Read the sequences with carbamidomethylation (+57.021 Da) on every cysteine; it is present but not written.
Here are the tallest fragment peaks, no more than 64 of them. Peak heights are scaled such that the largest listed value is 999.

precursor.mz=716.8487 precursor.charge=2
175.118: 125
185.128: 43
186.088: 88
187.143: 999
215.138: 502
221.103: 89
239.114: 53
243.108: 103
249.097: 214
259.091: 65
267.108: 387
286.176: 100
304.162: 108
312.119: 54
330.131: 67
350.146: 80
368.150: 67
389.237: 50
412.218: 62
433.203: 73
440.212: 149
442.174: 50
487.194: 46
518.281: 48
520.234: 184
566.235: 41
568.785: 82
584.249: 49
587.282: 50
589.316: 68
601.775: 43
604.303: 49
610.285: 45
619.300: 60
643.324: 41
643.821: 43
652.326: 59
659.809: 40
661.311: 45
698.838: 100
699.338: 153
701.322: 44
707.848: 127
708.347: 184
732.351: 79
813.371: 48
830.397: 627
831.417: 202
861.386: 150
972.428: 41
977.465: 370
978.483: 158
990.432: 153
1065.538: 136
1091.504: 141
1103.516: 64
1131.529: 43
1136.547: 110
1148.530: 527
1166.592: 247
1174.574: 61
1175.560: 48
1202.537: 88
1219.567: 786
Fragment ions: 389.237 y3 +LEK | 518.281 y4 +E | 589.316 y5 +A | 1065.538 y9 | 1166.592 y10 +T | 652.326 y11^2 +H | 267.108 b2 +EH | 368.150 b3 +T | 701.322 y6-17 | 643.324 y11-18^2 | 643.821 y11-17^2 | 249.097 b2-18 | 350.146 b3-18 | 584.249 b5-18 | 239.114 a2 | 707.848 p-18^2 | 708.347 p-18^2+i
Call: EHTSFLEAELEK
Chance of being right: 0.99
Molecular formula: C63H97N15O23; Calculated monoisotopic mass: 1431.6882 Da; Precursor mass error: -3.7 ppm; Matched intensity: 21%; Bonds covered: 6 of 11; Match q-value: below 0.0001; Order not fixed by the main ion series: S4-E7, L10-K12
Probable second peptide in the scan: TLAGNFNPVSEER [z=2] - 175.118 y1 | 215.138 b2 | 286.176 b3 | 304.162 y2 | 433.203 y3 | 520.234 y4 | 604.303 b6 | 619.300 y5 | 830.397 y7 | 977.465 y8 | 1091.504 y9 | 1148.530 y10 | 1219.567 y11

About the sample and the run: Taxon: Cricetulus griseus. Sample details: strain: CHO-K1 (monoclonal antibody producing); material: cells; medium: SFM-II; treatment: temperature shift to 31 °C. Enzymatic digestion was performed using trypsin. Acquisition details: instrument Orbitrap Eclipse, fragmentation HCD.